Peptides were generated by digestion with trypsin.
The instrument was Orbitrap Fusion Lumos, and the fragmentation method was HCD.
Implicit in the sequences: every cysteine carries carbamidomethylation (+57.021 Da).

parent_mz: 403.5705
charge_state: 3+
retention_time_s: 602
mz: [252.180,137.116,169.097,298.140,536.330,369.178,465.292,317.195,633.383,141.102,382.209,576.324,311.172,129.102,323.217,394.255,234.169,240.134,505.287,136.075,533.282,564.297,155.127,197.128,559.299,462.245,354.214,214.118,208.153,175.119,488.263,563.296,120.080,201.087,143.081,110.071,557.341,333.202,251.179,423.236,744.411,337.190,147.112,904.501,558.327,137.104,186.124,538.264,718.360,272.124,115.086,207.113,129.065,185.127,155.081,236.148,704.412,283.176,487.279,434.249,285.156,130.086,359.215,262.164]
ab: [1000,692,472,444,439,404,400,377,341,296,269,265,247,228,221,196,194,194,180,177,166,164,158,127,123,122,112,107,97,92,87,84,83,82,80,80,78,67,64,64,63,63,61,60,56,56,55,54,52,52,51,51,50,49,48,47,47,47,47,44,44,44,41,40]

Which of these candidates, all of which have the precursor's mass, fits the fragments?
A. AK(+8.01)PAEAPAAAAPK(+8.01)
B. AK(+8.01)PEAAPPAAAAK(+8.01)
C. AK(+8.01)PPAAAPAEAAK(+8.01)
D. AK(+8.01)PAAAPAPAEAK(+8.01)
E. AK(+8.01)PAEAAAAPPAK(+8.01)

AK(+8.01)PAEAPAAAAPK(+8.01), labeled A.

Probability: 0.99
Ions assigned:
* 115.086 = int AA-CO
* 137.116 = y1-H2O
* 141.102 = int PA-CO
* 143.081 = int AA
* 155.127 = y1
* 169.097 = int PA
* 201.087 = int AE
* 208.153 = b2
* 214.118 = int AAA
* 234.169 = y2-H2O
* 240.134 = int APA
* 252.180 = y2
* 272.124 = int AEA
* 285.156 = int AAAA
* 298.140 = int PAE
* 311.172 = int APAA
* 317.195 = y7++
* 323.217 = y3
* 337.190 = b7++
* 359.215 = b4-NH3
* 369.178 = int PAEA
* 382.209 = int PAAAA
* 394.255 = y4
* 434.249 = int K(+8.01)PAE
* 465.292 = y5
* 487.279 = b5-H2O
* 488.263 = b5-NH3
* 505.287 = b5
* 536.330 = y6
* 559.299 = b6-NH3
* 576.324 = b6
* 633.383 = y7
* 704.412 = y8
* 744.411 = b8
* 904.501 = y10